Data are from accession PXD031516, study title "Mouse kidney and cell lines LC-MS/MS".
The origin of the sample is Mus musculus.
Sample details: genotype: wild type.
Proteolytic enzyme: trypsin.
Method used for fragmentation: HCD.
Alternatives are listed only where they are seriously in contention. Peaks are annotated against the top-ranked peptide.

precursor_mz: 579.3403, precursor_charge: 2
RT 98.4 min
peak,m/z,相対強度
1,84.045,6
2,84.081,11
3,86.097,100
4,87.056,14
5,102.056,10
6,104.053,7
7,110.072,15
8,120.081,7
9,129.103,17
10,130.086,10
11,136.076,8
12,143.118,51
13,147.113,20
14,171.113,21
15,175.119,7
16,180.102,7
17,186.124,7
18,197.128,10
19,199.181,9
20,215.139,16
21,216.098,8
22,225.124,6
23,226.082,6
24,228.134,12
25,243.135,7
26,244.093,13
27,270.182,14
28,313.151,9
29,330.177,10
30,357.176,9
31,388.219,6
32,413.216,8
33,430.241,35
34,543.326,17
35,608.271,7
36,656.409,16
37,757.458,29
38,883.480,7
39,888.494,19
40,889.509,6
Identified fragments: 86.097 [imm(L/I)], 104.053 [imm(M)], 143.118 [a2], 171.113 [b2], 175.119 [y1], 197.128 [internal-TL-H2O], 215.139 [internal-TL], 270.182 [b3], 413.216 [y4-NH3], 430.241 [y4], 543.326 [y5], 656.409 [y6], 757.458 [y7], 888.494 [y8]
Top candidate: LGVMTLLPASR, 99%
Modified residues: none
Matched intensity: 59%
Cleavages seen: 7 of 10
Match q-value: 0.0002
From protein: Protein tyrosine phosphatase, receptor type, f polypeptide (PTPRF),-interacting protein (liprin), alpha 1 (Ppfia1, S4R1D4)
Protein's organism: Mus musculus